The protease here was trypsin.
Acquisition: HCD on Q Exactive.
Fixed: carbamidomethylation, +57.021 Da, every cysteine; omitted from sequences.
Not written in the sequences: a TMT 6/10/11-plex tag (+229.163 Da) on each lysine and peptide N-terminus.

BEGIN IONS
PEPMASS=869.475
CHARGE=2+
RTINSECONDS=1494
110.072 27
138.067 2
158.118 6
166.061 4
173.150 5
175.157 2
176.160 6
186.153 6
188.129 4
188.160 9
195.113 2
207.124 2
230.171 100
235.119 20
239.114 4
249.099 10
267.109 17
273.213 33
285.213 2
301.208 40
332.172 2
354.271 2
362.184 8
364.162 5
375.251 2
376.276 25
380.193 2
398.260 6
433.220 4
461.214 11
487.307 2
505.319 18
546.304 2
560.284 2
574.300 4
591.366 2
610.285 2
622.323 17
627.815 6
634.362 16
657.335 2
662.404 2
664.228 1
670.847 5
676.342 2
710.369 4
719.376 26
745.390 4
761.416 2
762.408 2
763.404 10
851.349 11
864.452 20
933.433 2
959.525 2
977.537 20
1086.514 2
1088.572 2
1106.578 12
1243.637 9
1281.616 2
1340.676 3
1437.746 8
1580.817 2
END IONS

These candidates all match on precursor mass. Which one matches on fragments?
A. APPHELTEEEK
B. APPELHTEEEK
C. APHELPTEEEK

A, sequence APPHELTEEEK. Matched b and y ions stand at 15 for A, 13 for B and 11 for C.

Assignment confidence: firm, 99%
Fragment annotation:
376.276: y1 +K
505.319: y2 +E
634.362: y3 +E
763.404: y4 +E
864.452: y5 +T
977.537: y6 +L
1106.578: y7 +E
1243.637: y8 +H
622.323: y8²⁺
670.847: y9²⁺ +P
1437.746: y10 +P
719.376: y10²⁺
301.208: b1 +A
398.260: b2 +P
761.416: b5 +PHE
487.307: y2-H2O
745.390: y4-H2O
959.525: y6-H2O
1088.572: y7-H2O
710.369: y10-H2O²⁺
273.213: a1
195.113: PP internal
207.124: PH-CO internal
235.119: PH internal
239.114: HE-CO internal
249.099: HE-H2O internal
267.109: HE internal
332.172: PPH internal
362.184: HEL-H2O internal
364.162: PHE internal
380.193: HEL internal
461.214: PPHE internal
574.300: PPHEL internal
110.072: immonium H
230.171: tag ion